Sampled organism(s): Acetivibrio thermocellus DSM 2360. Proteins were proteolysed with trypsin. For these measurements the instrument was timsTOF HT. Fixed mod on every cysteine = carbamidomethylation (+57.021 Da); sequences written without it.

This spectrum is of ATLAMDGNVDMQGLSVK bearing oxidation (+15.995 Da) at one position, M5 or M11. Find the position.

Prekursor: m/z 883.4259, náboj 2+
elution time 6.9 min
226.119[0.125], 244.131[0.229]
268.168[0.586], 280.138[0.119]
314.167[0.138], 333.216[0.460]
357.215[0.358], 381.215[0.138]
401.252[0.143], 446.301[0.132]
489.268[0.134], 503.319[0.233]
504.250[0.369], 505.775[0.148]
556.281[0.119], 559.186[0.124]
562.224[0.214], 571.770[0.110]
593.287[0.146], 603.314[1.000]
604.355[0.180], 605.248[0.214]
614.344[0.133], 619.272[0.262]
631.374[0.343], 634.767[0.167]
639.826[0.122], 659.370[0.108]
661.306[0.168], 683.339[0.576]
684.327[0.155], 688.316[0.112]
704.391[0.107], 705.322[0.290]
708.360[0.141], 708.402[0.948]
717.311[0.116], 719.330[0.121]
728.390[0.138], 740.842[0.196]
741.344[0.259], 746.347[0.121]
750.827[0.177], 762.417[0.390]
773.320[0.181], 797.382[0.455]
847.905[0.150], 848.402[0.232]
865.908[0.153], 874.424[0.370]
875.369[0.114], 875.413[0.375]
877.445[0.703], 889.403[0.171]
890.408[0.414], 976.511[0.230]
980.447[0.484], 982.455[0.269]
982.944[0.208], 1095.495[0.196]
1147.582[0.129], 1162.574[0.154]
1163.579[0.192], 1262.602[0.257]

site: M5 | peptide: ATLAM(ox)DGNVDMQGLSVK. Placement on M5 fits b5 at 504.250, y7 at 762.417 and y8 at 877.445; placement on M11 does not.

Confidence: 99%
Labelled peaks: y3 +SVK = 333.22, y4 +L = 446.30, y5 +G = 503.32, y6 +Q = 631.37, y7 +M = 762.42, y8 +D = 877.45, y9 +V = 976.51, y11 +GN = 1147.58, y12 +D = 1262.60, y13++ +M(ox) = 705.32, y14++ +A = 740.84, y15++ +L = 797.38, y16++ +T = 847.91, b4 = 357.22, b5 +M(ox) = 504.25, b6 +D = 619.27, b9 +GNV = 889.40, y6-NH3 = 614.34, b3-H2O = 268.17, b8-NH3 = 773.32, p-H2O++ = 874.42, y14++ isotope = 741.34, y16++ isotope = 848.40